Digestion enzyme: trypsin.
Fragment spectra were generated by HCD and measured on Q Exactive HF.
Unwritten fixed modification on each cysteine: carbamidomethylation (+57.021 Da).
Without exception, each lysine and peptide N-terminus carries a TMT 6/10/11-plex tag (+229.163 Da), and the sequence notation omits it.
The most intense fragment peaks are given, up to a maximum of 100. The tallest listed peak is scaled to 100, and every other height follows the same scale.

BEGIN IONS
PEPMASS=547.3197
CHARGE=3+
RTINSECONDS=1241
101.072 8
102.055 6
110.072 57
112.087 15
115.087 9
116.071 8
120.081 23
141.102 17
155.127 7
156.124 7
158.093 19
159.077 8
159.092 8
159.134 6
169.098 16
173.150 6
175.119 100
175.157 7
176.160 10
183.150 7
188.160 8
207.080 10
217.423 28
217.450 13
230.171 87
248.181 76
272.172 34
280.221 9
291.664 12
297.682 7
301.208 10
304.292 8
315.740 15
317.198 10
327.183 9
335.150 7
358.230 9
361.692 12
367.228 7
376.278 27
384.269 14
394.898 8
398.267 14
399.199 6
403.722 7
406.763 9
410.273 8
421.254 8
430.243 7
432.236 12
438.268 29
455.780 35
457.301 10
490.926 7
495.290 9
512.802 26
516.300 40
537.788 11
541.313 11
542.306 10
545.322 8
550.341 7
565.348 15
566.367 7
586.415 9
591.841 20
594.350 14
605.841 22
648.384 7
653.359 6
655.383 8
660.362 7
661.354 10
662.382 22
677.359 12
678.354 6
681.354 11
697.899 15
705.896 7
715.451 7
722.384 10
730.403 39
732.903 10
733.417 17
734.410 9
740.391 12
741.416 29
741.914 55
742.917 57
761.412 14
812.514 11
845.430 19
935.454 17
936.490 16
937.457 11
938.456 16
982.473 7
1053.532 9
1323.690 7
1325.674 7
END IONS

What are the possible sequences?
* KAHDNWLAAR (confident)

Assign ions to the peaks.
110.072 -> imm H, 112.087 -> imm R-NH3, 158.093 -> y1-NH3, 159.092 -> imm W, 175.119 -> y1, 230.171 -> tag ion, 317.198 -> y3, 398.267 -> b3 2+, 455.780 -> b4 2+, 512.802 -> b5 2+, 541.313 -> precursor-H2O 3+, 605.841 -> b6 2+, 662.382 -> b7 2+, 697.899 -> b8 2+, 730.403 -> y6, 733.417 -> b9 2+, 845.430 -> y7, 982.473 -> y8, 1053.532 -> y9

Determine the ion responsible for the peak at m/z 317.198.
For m/z 317.198, the assignment is y3: the last 3 residues (AAR), charge 1+.

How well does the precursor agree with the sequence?
The mass error is +0.8 ppm, as the calculated m/z is 547.3193.